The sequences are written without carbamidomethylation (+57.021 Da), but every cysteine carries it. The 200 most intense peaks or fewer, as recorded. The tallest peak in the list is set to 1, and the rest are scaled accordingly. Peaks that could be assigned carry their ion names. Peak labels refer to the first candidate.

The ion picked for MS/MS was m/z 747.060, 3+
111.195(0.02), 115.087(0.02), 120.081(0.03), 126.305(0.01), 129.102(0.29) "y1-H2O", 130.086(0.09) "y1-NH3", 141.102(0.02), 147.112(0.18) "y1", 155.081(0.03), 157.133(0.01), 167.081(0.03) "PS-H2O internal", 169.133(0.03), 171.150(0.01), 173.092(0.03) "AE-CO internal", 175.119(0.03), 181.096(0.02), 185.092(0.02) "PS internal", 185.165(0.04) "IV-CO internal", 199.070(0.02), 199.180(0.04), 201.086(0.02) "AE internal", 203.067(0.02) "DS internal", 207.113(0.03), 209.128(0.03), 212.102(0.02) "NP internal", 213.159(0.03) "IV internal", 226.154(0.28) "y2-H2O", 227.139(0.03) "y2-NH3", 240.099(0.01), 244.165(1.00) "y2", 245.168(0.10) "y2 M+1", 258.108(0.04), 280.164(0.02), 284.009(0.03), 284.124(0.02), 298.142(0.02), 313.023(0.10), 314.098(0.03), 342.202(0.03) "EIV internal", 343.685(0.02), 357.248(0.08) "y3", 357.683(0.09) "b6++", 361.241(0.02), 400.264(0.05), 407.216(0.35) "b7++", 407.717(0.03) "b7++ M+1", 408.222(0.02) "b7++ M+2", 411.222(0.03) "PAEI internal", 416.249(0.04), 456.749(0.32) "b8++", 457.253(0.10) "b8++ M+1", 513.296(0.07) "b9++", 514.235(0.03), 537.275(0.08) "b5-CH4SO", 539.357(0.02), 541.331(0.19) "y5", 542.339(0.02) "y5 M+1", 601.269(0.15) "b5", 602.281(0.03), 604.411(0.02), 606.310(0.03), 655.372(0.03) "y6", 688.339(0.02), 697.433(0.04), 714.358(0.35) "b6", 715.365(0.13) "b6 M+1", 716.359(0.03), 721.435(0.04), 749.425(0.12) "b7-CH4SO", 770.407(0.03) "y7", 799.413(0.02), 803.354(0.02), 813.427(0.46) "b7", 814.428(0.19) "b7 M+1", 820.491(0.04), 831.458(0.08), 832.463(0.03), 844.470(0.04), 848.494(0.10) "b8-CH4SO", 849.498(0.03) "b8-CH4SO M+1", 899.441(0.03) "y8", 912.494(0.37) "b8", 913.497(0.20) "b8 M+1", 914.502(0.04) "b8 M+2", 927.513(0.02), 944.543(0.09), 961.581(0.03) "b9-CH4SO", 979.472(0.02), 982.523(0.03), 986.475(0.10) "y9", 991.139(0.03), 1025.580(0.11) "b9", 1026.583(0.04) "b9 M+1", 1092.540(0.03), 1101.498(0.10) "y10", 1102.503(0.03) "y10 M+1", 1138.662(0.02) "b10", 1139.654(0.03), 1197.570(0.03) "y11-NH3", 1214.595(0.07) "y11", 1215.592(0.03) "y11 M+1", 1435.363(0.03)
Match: RM[Oxidation]PAEIVVLLDSEDNPSLPK
Certainty: near certain
Close rivals: -
Calculated mass: 2238.1566 Da
Matched intensity: 81%
From protein: Spindlin interactor and repressor of chromatin-binding protein (SPINDOC, Q9BUA3)
Measured neutral mass: 2238.158 Da
Order taken from the database: R1-E5, P16-S17

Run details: Sample species: Homo sapiens. Which fragmentation method? HCD.